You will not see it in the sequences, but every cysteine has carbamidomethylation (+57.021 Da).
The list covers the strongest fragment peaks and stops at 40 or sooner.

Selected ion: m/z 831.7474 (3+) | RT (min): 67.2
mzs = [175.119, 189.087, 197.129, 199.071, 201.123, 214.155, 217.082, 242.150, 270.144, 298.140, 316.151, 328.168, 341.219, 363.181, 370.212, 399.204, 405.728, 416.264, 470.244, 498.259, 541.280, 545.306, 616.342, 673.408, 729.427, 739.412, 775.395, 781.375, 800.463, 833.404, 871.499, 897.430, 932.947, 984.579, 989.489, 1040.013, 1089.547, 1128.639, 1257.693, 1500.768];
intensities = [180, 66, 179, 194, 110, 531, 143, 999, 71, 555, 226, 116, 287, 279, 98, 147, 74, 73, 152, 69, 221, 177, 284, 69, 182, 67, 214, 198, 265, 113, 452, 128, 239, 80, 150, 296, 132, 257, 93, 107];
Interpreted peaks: y1+ +R (175.119), y3+ +MG (363.181), y6+ +FRD (781.375), y13++ (775.395), y15++ +ED (897.430), y16++ +A (932.947), y17++ +L (989.489), y18++ +T (1040.013), y19++ +V (1089.547), b2+ +DT (217.082), b3+ +V (316.151), b2-H2O+ (199.071), b3-H2O+ (298.140), b5-H2O+ (498.259), a2+ (189.087)
Ranked matches: {"DTVVTLAEDLLQTPTDFRDMGR": "90%"}
PTMs: none
Intensity explained: 37%
Bonds covered: 10 of 21
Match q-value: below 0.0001
Neutral mass: 2492.220 Da
Order not shown by the fragments: D1-T2, E8-D9, L10-D16, F17-D19, M20-G21

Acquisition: The origin of the sample is Streptomyces peucetius subsp. caesius. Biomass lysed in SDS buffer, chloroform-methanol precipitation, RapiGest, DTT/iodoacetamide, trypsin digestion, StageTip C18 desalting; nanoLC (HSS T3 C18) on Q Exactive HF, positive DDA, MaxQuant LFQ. Proteolysis: trypsin. Which instrument and fragmentation? Q Exactive HF and HCD.